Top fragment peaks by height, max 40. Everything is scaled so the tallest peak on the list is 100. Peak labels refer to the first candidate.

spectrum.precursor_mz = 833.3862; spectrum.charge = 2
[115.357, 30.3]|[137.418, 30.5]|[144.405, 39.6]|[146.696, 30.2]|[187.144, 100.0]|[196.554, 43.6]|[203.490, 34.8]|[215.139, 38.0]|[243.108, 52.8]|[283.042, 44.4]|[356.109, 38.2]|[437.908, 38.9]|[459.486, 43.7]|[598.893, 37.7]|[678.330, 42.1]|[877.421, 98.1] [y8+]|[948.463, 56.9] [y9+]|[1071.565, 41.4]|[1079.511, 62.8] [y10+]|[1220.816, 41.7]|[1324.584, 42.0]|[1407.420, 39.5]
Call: NLTEEMASQDESIAK (toss-up, 60%)
Observed mass: 1664.758 Da

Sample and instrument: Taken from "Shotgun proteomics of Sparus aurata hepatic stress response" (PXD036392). The origin of the sample is Sparus aurata. enzyme=trypsin. Run on Q Exactive.